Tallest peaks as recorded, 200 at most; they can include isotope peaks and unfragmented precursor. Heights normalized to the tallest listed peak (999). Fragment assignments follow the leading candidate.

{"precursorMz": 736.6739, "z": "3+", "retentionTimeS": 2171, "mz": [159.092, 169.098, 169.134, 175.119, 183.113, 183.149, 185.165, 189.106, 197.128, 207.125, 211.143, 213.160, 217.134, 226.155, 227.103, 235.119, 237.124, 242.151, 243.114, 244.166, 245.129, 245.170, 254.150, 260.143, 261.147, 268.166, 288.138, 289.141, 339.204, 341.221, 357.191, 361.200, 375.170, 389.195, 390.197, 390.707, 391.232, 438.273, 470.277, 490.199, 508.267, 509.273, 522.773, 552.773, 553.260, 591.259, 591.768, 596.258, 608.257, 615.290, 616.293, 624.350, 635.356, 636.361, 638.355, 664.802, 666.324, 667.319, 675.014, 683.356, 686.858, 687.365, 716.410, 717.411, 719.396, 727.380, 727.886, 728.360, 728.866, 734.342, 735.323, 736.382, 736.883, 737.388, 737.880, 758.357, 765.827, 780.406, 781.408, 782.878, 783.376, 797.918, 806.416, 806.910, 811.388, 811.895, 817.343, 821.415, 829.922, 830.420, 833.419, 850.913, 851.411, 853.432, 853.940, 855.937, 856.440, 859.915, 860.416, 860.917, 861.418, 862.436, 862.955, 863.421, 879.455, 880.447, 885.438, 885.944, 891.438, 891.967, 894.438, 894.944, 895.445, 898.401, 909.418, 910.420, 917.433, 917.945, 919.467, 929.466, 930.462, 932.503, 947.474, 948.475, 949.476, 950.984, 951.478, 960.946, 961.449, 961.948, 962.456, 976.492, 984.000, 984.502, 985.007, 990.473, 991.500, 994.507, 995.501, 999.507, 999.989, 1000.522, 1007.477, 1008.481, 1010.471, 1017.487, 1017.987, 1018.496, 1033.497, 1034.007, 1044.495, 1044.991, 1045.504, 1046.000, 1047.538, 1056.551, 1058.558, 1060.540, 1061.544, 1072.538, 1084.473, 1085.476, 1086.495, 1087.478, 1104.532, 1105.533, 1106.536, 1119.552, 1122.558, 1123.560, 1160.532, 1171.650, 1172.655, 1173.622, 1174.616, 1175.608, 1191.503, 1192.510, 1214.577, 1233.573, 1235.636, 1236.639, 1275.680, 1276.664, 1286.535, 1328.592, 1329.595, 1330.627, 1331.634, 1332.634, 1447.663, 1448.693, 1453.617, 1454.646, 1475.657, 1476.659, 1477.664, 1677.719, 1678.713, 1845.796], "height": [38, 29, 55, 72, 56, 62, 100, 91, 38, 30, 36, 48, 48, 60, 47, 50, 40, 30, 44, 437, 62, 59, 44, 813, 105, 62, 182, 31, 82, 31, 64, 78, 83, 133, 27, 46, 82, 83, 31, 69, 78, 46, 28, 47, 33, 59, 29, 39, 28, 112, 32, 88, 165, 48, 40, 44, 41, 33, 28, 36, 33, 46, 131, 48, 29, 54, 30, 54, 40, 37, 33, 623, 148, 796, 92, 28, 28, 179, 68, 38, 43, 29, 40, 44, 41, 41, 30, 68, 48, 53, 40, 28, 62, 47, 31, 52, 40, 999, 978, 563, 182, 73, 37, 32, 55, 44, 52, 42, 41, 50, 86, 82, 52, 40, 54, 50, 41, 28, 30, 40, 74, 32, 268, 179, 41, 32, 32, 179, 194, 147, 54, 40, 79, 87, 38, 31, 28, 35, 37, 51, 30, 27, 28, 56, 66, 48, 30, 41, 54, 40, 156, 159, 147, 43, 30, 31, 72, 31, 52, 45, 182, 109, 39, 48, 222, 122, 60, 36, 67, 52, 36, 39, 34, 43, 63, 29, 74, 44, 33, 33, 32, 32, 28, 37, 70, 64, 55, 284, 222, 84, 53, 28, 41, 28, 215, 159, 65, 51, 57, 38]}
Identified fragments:
int PH-CO	207.125
int PF-CO	217.134
y2-H2O	226.155
int PE	227.103
int PH	235.119
y2	244.166
int PF	245.129
y2 M+1	245.170
a2	260.143
a2 M+1	261.147
b2	288.138
b2 M+1	289.141
b3	375.170
int PGPH	389.195
int PGPH M+1	390.197
y3	391.232
b4	490.199
y10++	552.773
int PGPHPE	615.290
int PGPHPE M+1	616.293
y5	635.356
y5 M+1	636.361
y14++	782.878
y14++ M+1	783.376
y15++	811.388
y15++ M+1	811.895
y7	821.415
y16-H2O++	850.913
y16++	859.915
y16++ M+1	860.416
y16++ M+2	860.917
y16++ M+3	861.418
y17++	917.433
y18++	960.946
y18++ M+1	961.449
y18++ M+2	961.948
y18++ M+3	962.456
y9	1007.477
y19-H2O++	1008.481
y19++	1017.487
y19++ M+1	1017.987
y19++ M+2	1018.496
y10	1104.532
y10 M+1	1105.533
y10 M+2	1106.536
y11	1233.573
y12	1330.627
y12 M+1	1331.634
y12 M+2	1332.634
Best match: C[Propionamide]LSDPGPHPEPGEGEPFFPK, probability 90%
Mods: propionamide on C1; Formula: C100H142N24O31S; Bond coverage: 14 of 19; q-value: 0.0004; From protein: Sodium/hydrogen exchanger 1 (SLC9A1, P19634); Species: Homo sapiens

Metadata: The sample was taken from Homo sapiens. Proteins were cut into peptides with trypsin. The measurements used Orbitrap Fusion Lumos as the mass spectrometer and HCD for fragmentation.